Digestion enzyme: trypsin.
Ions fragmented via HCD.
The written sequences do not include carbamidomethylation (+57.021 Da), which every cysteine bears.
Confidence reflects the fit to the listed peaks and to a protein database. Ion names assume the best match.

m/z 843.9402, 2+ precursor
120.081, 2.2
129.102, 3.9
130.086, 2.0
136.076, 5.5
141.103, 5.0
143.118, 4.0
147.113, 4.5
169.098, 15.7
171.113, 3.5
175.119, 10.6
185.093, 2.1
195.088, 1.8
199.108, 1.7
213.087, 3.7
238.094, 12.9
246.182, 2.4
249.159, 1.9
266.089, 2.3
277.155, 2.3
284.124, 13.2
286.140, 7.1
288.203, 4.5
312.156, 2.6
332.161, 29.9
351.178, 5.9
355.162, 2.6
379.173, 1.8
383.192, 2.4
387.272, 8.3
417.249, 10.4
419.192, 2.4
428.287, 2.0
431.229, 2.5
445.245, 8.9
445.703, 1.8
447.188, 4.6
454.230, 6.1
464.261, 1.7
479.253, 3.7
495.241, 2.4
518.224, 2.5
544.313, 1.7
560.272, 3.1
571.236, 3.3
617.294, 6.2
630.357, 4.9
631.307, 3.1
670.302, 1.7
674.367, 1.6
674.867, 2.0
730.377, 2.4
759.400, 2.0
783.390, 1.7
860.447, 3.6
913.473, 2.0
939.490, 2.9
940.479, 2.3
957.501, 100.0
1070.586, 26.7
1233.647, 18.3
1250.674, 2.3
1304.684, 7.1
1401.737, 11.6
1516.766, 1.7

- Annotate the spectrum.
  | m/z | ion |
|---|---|
| 136.076 | Y immonium |
| 141.103 | int PA-CO |
| 143.118 | a2 |
| 169.098 | int PA |
| 171.113 | b2 |
| 175.119 | y1 |
| 185.093 | int DP-CO |
| 199.108 | int PT |
| 213.087 | int DP |
| 249.159 | int YL-CO |
| 277.155 | int YL |
| 284.124 | int ADP |
| 286.140 | b3 |
| 288.203 | y2 |
| 332.161 | int PAY |
| 355.162 | int ADPA |
| 383.192 | b4 |
| 387.272 | y3 |
| 445.245 | int PAYL |
| 447.188 | int DPAY |
| 454.230 | b5 |
| 479.253 | y8(2+) |
| 571.236 | int PTQ[Deamidated]QD |
| 617.294 | b6 |
| 630.357 | y5 |
| 670.302 | int PTQ[Deamidated]QDV |
| 730.377 | b7 |
| 759.400 | y6 |
| 860.447 | y7 |
| 939.490 | y8-H2O |
| 940.479 | y8-NH3 |
| 957.501 | y8 |
| 1070.586 | y9 |
| 1233.647 | y10 |
| 1304.684 | y11 |
| 1401.737 | y12 |
| 1516.766 | y13 |

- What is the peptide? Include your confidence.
  VADPAYLPTQ[Deamidated]QDVLR
Match confidence: 95%

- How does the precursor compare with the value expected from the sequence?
  theoretical_mz=843.9385; error=+2.0 ppm.